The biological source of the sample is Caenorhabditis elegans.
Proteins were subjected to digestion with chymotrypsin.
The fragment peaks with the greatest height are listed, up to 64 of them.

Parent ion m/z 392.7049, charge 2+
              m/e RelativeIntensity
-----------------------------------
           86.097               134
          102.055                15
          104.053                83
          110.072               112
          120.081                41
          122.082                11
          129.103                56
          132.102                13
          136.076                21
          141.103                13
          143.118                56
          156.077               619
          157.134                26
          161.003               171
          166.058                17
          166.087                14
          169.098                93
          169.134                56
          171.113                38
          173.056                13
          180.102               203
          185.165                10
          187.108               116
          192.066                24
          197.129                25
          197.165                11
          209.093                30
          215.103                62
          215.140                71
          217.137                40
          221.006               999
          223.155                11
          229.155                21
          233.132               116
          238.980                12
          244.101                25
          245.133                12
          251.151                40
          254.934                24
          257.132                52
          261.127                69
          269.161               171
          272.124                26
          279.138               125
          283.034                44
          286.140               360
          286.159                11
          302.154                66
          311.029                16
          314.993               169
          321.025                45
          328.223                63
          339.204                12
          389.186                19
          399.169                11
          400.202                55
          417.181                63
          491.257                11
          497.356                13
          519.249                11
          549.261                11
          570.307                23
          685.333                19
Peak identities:
ion	m/z
y_1	156.077
int DGL	286.140
y_2	269.161
imm L/I	86.097
a_2	187.108
imm H	110.072
imm M	104.053
int GLM	302.154
int DGLM	417.181
b_2	215.103
y_3	400.202
y_2-H2O	251.151
b_3	272.124
y_5	570.307
y_6	685.333
Best hit: VDGLMIH [99%]
Modified residues: none
Precursor mass error: +0.4 ppm
Cleavages seen: 6 of 6
Organism: Caenorhabditis elegans